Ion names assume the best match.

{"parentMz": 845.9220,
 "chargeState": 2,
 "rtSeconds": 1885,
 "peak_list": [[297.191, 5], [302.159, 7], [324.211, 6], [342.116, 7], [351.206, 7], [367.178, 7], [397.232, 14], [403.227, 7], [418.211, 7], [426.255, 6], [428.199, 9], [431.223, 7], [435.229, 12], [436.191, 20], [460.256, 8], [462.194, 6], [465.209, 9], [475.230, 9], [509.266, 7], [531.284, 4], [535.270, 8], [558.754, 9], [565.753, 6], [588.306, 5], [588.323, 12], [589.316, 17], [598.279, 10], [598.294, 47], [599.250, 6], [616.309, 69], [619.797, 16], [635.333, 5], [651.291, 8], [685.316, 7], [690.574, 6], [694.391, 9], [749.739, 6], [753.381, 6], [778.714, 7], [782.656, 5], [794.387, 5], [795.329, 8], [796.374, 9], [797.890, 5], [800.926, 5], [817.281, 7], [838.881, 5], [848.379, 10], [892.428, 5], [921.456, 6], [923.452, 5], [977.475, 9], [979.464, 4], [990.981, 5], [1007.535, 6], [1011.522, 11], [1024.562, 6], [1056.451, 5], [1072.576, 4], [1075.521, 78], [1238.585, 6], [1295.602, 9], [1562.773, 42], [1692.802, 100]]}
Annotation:
b6-H2O: 435.229
y3: 436.191
y4: 535.270
b7-H2O: 598.294
b7: 616.309
y11++: 619.797
y14++: 753.381
y8: 921.456
y10-CH4SO: 1011.522
y10: 1075.521
y11: 1238.585
y12: 1295.602
y15: 1562.773
Interpretation: GAGPIGYPGSAEVVNM[Oxidation]R [highly likely, 90%]
Modified residues: oxidation on M16; Elemental formula: C72H115N21O24S; Monoisotopic mass: 1689.8145 Da; Bonds covered: 8 of 16; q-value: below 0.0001

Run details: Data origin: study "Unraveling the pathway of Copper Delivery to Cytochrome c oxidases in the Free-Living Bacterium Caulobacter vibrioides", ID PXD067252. Sample source (organism): Caulobacter vibrioides NA1000. Recorded for this sample: strain: NA1000; material: whole cells. For digestion, trypsin was used. Measured on timsTOF Pro.